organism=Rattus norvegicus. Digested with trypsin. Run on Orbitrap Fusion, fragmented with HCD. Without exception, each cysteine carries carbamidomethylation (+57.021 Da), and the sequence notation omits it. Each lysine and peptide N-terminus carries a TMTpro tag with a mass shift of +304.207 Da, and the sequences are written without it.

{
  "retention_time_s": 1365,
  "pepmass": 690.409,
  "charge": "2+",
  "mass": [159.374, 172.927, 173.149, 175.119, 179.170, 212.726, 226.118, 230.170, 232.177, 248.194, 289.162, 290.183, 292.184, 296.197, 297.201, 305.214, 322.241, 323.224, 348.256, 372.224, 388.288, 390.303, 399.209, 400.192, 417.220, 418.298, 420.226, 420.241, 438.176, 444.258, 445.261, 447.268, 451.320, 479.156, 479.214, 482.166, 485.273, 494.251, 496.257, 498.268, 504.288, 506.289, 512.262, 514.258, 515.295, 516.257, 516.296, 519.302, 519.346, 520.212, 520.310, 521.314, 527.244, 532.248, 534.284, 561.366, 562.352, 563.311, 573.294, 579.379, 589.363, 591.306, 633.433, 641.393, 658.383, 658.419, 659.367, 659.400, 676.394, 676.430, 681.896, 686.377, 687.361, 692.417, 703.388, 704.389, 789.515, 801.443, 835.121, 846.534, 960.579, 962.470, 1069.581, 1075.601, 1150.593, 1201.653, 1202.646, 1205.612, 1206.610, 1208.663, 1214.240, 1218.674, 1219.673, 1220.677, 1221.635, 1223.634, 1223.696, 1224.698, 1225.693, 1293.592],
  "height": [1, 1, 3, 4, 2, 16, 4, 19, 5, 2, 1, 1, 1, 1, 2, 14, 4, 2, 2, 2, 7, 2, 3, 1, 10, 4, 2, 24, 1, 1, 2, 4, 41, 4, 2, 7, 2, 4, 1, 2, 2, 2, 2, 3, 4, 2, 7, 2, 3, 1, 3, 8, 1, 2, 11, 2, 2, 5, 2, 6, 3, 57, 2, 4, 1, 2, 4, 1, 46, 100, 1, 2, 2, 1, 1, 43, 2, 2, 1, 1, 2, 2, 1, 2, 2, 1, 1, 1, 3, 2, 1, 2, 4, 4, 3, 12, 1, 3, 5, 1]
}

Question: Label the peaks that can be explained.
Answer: [(226.118, "int PQ"), (305.214, "tag ion"), (420.241, "b_1"), (451.320, "y_1"), (506.289, "a_2"), (534.284, "b_2"), (561.366, "y_2-18"), (562.352, "y_2-17"), (563.311, "a_3"), (573.294, "b_3-18"), (579.379, "y_2"), (591.306, "b_3"), (658.419, "y_3-18"), (659.400, "y_3-17"), (676.394, "a_4"), (676.430, "y_3"), (681.896, "precursor-17^2"), (686.377, "b_4-18"), (687.361, "b_4-17"), (704.389, "b_4"), (789.515, "y_4"), (801.443, "b_5"), (846.534, "y_5"), (960.579, "y_6")]

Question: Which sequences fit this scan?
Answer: DNGIPQK 0.99

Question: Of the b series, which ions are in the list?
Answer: b1, b2, b3, b4 and b5.

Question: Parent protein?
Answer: Cadherin EGF LAG seven-pass G-type receptor 2 (Celsr2, Q9QYP2), residues 14 to 20; number of other genes with the same peptide: 4.